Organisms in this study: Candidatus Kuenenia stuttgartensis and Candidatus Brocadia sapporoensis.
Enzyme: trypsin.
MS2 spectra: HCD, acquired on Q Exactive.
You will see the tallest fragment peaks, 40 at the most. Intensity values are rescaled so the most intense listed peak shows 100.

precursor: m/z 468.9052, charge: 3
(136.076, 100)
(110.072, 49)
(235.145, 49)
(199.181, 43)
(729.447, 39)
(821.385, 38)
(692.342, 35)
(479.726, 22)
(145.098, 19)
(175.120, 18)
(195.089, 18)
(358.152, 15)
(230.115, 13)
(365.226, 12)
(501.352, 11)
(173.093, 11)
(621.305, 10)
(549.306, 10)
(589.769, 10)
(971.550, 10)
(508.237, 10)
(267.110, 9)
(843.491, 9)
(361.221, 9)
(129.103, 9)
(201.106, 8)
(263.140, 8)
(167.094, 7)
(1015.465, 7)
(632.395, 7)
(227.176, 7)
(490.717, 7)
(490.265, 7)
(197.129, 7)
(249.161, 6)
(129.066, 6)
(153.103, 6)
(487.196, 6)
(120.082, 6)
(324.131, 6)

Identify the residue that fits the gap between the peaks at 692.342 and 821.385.
The gap comes to 129.043. The residue that fits is glutamate (E), residue mass 129.043.

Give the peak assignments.
175.120 y1 +R | 361.221 y3 +SV | 490.265 y4 +E | 621.305 y5 +M | 692.342 y6 +A | 821.385 y7 +E | 479.726 y8^2 +H | 1015.465 y9 +G | 508.237 y9^2 | 589.769 y10^2 +Y | 227.176 b2 +II | 199.181 a2 | 167.094 internal GH-CO | 195.089 internal GH | 267.110 internal HE | 324.131 internal GHE | 358.152 internal YGH | 487.196 internal YGHE | 110.072 immonium H | 136.076 immonium Y

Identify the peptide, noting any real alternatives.
IIYGHEAMESVR (0.99)

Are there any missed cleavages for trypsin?
It has none.

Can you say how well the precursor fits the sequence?
m/z (calc) = 468.9029; error = +5.0 ppm.

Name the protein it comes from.
Chaperonin GroEL (groEL, Q1PZK4, Kuenenia stuttgartiensis), residues 6 to 17.

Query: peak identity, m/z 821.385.
At m/z 821.385 the ion is y7, which denotes the last 7 residues (EAMESVR), charge 1+.